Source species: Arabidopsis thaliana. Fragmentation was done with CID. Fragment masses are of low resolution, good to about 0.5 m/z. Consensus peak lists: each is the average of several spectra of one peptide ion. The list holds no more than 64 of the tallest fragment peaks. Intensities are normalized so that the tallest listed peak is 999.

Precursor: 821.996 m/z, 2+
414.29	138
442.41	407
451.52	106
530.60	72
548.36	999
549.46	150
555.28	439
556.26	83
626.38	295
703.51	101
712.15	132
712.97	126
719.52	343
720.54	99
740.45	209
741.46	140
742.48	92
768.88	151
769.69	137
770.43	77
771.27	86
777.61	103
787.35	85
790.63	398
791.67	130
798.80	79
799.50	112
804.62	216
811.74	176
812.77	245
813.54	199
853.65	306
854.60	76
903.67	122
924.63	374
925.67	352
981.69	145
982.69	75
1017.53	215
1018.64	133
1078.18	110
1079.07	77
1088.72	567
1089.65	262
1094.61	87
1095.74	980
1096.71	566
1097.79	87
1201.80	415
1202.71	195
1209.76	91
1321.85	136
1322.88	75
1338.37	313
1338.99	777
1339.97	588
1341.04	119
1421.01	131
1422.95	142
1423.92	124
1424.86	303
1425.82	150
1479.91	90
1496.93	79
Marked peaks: 451.52 is y1; 548.36 is y2; 719.52 is y4; 790.63 is y5; 903.67 is y6; 1017.53 is y7; 1088.72 is y8; 1201.80 is y9; 442.41 is b1; 555.28 is b2; 626.38 is b3; 740.45 is b4; 853.65 is b5; 924.63 is b6; 981.69 is b7; 1095.74 is b8; 530.60 is y2-H2O; 414.29 is a1; 549.46 is y2 isotope; 556.26 is b2 isotope; 720.54 is y4 isotope; 791.67 is y5 isotope; 854.60 is b5 isotope; 982.69 is b7 isotope; 1018.64 is y7 isotope; 1089.65 is y8 isotope; 1096.71 is b8 isotope; 1202.71 is y9 isotope
Likeliest peptide: [iTRAQ8plex]-HIANLAGNPK[iTRAQ8plex] (very high, 99%)
Formula: C59[13C]14H123N21[15N]2O19 | Calculated mass: 1641.9776 Da | Explained intensity: 58% | Bonds covered: 9 of 9 | Protein's organism: Arabidopsis thaliana | Order not shown by the fragments: none